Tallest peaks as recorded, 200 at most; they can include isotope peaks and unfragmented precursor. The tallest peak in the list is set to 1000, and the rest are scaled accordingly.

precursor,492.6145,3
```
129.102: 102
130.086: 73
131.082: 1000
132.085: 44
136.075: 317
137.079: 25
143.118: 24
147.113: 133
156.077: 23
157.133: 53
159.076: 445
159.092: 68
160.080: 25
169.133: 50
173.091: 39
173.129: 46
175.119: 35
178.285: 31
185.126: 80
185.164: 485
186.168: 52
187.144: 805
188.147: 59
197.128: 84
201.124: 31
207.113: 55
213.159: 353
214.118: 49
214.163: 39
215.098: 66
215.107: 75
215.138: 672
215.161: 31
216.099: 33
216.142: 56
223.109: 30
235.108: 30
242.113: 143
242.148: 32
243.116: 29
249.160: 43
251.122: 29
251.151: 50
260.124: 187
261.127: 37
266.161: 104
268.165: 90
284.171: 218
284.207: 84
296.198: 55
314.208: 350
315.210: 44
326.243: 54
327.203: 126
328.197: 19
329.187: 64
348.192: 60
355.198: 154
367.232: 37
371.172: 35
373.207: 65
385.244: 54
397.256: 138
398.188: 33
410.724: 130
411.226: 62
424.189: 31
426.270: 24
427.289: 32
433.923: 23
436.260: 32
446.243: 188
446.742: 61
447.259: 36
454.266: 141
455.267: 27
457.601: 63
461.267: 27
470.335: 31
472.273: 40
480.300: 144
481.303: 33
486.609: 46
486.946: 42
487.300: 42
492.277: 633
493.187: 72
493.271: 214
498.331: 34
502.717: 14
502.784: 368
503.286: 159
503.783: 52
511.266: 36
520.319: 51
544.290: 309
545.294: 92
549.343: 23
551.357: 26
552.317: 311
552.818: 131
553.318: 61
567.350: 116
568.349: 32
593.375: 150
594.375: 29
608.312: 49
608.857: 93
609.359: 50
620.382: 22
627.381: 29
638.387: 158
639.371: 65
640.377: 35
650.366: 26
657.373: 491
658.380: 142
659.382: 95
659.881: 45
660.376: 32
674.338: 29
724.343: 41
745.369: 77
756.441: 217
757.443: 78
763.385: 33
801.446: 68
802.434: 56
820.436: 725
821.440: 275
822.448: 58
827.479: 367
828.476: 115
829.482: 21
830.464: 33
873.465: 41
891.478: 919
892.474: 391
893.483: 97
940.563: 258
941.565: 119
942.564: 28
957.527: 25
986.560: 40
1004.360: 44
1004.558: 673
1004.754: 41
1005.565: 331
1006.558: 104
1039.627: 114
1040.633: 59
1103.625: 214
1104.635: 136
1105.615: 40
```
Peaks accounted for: 147.113 y1; 284.171 y2; 397.256 y3; 544.290 y4; 657.373 y5; 329.187 y5²⁺; 820.436 y6; 410.724 y6²⁺; 891.478 y7; 446.243 y7²⁺; 1004.558 y8; 502.784 y8²⁺; 1103.625 y9; 552.317 y9²⁺; 608.857 y10²⁺; 159.076 b2; 260.124 b3; 373.207 b4; 472.273 b5; 129.102 y1-H2O; 130.086 y1-NH3; 266.161 y2-H2O; 593.375 y5-CH4SO; 756.441 y6-CH4SO; 827.479 y7-CH4SO; 940.563 y8-CH4SO; 1039.627 y9-CH4SO; 520.319 y9-CH4SO²⁺; 242.113 b3-H2O; 355.198 b4-H2O; 454.266 b5-H2O; 567.350 b6-H2O; 638.387 b7-H2O; 801.446 b8-H2O; 131.082 a2; 486.609 precursor-H2O³⁺; 157.133 int(LA-CO); 173.091 int(AT); 185.126 int(LA); 185.164 int(LV-CO); 187.144 int(TL-CO); 197.128 int(TL-H2O); 207.113 int(AY-CO); 213.159 int(LV); 215.138 int(TL); 235.108 int(AY); 251.151 int(IH); 261.127 int(LM[+15.9949]); 296.198 int(TLV-H2O); 314.208 int(TLV); 326.243 int(LVL); 348.192 int(LAY); 385.244 int(ATLV); 398.188 int(M[+15.9949]IH); 424.189 int(YLM[+15.9949]); 427.289 int(TLVL); 447.259 int(VLAY); 511.266 int(LM[+15.9949]IH); 136.075 imm(Y); 132.085 a2 isotope; 137.079 imm(Y) isotope; 160.080 b2 isotope; 186.168 int(LV-CO) isotope; 188.147 int(TL-CO) isotope; 214.163 int(LV) isotope; 216.142 int(TL) isotope; 243.116 b3-H2O isotope; 315.210 int(TLV) isotope; 411.226 y6²⁺ isotope; 446.742 y7²⁺ isotope; 455.267 b5-H2O isotope; 486.946 precursor-H2O³⁺ isotope; 503.286 y8²⁺ isotope; 503.783 y8²⁺ 2nd isotope; 545.294 y4 isotope; 552.818 y9²⁺ isotope; 553.318 y9²⁺ 2nd isotope; 568.349 b6-H2O isotope; 594.375 y5-CH4SO isotope; 609.359 y10²⁺ isotope; 658.380 y5 isotope; 659.382 y5 2nd isotope; 757.443 y6-CH4SO isotope; 821.440 y6 isotope; 822.448 y6 2nd isotope; 828.476 y7-CH4SO isotope; 829.482 y7-CH4SO 2nd isotope; 892.474 y7 isotope; 893.483 y7 2nd isotope; 941.565 y8-CH4SO isotope; 942.564 y8-CH4SO 2nd isotope; 1005.565 y8 isotope; 1040.633 y9-CH4SO isotope; 1104.635 y9 isotope
Putative peptide: SATLVLAYLM[+15.9949]IHK [almost certain]
Calculated monoisotopic mass: 1474.8218 Da
Precursor mass error: -0.1 ppm
Matched intensity: 82%
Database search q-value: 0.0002
Source protein: Dual specificity phosphatase 29 (Dusp29, Q8BK84)
Species: Mus musculus
Order not fixed by the main ion series: S1-A2

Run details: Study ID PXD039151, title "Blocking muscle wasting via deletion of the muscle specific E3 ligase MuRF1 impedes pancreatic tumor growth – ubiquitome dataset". This one is from Mus musculus. Recorded for this sample: material: tibialis anterior muscle (pooled); extract: diGly (K-ε-GG) ubiquitin remnant peptide enrichment. The digest was prepared with trypsin. For these measurements the instrument was Orbitrap Fusion Lumos and fragmentation was done by HCD.